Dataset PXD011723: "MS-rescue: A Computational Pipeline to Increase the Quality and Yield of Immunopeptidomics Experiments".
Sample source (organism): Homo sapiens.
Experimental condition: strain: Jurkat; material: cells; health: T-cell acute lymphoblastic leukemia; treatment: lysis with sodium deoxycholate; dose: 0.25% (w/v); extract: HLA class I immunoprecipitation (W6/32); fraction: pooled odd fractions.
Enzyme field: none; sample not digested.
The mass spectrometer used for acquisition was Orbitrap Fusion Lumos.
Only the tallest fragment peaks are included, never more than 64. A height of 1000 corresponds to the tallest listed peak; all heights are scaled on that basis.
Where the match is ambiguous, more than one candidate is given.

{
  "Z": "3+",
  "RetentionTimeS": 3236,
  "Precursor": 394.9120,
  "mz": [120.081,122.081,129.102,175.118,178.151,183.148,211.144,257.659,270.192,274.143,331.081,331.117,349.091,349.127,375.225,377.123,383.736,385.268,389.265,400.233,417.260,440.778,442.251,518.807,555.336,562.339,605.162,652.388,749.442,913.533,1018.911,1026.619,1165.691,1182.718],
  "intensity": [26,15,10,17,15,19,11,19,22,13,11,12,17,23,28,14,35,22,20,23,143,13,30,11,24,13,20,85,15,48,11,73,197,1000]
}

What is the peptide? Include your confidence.
RLFPPLRQR
Probability: 99%
Runners-up: nothing close

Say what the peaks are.
175.118 [y1], 383.736 [y6++], 913.533 [y7], 1026.619 [y8], 270.192 [b2], 417.260 [b3], 257.659 [b4++], 440.778 [b7++], 442.251 [y3-NH3], 555.336 [y4-NH3], 652.388 [y5-NH3], 749.442 [y6-NH3], 375.225 [y6-NH3++], 400.233 [b3-NH3], 389.265 [a3], 1182.718 [precursor], 120.081 [imm(F)]